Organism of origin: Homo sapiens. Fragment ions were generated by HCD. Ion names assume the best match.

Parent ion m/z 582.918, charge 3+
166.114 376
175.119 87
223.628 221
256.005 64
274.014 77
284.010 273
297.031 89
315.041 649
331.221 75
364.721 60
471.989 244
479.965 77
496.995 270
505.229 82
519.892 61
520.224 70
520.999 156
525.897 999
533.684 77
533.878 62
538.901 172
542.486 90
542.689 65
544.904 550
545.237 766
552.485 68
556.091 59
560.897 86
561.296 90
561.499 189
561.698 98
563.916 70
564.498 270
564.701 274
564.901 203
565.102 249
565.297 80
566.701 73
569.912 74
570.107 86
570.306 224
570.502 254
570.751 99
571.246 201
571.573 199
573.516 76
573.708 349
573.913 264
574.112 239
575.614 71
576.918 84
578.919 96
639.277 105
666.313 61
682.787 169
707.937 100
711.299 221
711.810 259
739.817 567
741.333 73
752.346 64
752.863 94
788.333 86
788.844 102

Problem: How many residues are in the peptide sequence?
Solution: Length: 18 residues.

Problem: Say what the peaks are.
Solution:
166.11 y2^2
175.12 y1
223.63 y3^2
331.22 y2
505.23 y9^2
525.90 y15^3
544.90 y16^3
545.24 y16^3 isotope
570.75 y10^2
576.92 prec-H2O^3
639.28 y11^2
682.79 y12^2
711.30 y13^2
739.82 y14^2
788.33 y15^2

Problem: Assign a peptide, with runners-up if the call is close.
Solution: GGGPGGSHMGGNYGDDRR
Certainty: 0.99
Other possibilities: none